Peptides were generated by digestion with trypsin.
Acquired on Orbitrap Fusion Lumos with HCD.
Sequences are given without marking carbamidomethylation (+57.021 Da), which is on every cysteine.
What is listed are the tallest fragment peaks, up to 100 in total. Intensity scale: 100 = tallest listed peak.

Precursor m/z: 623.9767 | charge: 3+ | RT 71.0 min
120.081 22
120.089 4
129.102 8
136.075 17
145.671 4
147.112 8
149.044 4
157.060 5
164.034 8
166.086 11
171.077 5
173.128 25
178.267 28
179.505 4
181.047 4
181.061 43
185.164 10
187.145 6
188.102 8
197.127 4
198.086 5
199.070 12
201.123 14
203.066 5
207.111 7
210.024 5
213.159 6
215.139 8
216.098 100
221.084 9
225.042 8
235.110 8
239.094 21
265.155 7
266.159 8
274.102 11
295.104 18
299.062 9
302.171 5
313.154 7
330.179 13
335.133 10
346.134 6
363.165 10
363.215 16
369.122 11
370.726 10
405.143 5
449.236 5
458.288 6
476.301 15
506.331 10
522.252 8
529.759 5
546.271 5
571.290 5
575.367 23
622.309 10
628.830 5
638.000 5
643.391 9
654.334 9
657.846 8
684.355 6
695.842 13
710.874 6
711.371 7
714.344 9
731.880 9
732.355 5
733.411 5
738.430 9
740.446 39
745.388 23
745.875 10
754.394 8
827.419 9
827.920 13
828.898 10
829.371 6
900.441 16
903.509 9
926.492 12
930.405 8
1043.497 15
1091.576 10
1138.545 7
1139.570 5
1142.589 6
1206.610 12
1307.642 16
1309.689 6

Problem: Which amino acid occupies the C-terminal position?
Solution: It is phenylalanine (F).

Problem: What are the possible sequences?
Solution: SQFSLTN[Deamidated]GMYPHKLVF
Confidence: secure, 98%

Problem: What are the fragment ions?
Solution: [(216.098, "b2"), (740.446, "y6"), (575.367, "internal PHKLV"), (745.388, "y13-H2O(2+)"), (120.081, "imm F"), (136.075, "imm Y"), (363.215, "internal PHK"), (1307.642, "y11"), (476.301, "internal PHKL"), (827.920, "y14(2+)"), (1206.610, "y10"), (199.070, "b2-NH3"), (166.086, "y1"), (274.102, "internal TN[Deamidated]G"), (1091.576, "y9"), (363.165, "b3"), (370.726, "y6(2+)"), (745.875, "y13-NH3(2+)"), (506.331, "y4"), (903.509, "y7"), (643.391, "y5"), (654.334, "y11(2+)"), (188.102, "a2"), (754.394, "y13(2+)"), (711.371, "y12(2+)+i"), (265.155, "y2"), (346.134, "b3-NH3"), (710.874, "y12(2+)"), (405.143, "internal TN[Deamidated]GM"), (302.171, "internal SLT"), (198.086, "b2-H2O")]

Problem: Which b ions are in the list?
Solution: b2 and b3.

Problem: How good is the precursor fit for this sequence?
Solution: The theoretical m/z is 623.9783, which gives an error of -2.6 ppm.